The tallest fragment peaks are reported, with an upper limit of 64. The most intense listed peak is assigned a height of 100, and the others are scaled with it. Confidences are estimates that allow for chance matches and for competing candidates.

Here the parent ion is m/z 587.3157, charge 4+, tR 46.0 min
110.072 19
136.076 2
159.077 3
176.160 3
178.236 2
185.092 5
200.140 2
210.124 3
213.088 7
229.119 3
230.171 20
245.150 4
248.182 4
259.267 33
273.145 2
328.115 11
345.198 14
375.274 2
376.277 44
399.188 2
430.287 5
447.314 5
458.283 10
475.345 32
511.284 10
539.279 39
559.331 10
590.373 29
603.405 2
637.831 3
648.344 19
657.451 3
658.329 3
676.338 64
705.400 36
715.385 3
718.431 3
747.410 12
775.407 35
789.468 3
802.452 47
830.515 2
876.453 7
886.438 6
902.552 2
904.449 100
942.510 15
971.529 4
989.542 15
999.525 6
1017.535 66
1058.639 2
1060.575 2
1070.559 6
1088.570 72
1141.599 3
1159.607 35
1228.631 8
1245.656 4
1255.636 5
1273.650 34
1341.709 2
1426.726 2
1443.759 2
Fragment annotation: 110.072 = Imm-H, 159.077 = internal-GT, 185.092 = internal-PD-28, 213.088 = internal-PD, 229.119 = internal-VE, 230.171 = intact tag, 328.115 = internal-PDD, 345.198 = b1, 376.277 = y1, 475.345 = y2, 511.284 = a3, 539.279 = b3, 590.373 = y3, 648.344 = a4, 658.329 = b4-18, 676.338 = b4, 705.400 = y4, 747.410 = a5, 775.407 = b5, 802.452 = y5, 876.453 = a6, 886.438 = b6-18, 904.449 = b6, 942.510 = y7-18, 989.542 = a7, 999.525 = b7-18, 1017.535 = b7, 1060.575 = a8, 1070.559 = b8-18, 1088.570 = b8, 1141.599 = b9-18, 1159.607 = b9, 1245.656 = a10, 1255.636 = b10-18, 1273.650 = b10, 1426.726 = b12-17, 1443.759 = b12
Top hit: [+229.1629]-DGHHVELAANIGTPDDVK[+229.1629] (prob. 99%)
Mods: a TMT 6/10/11-plex tag on the N-terminus and a TMT 6/10/11-plex tag on K18; Chemical formula: C96[13C]8H166N26[15N]2O33; Calculated monoisotopic mass: 2345.2381 Da; Intensity explained: 87%; Bonds covered: 15 of 17; Protein match: Phosphoenolpyruvate-protein phosphotransferase (ptsI, P08838); Position in protein: 265-282; Precursor neutral mass: 2345.234 Da; Order taken from the database: G2-H3, I11-G12

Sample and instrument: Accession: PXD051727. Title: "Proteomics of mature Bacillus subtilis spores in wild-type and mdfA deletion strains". Sample organism: Bacillus subtilis PY79. Enzymatic digestion was performed using trypsin. MS used: Orbitrap Fusion.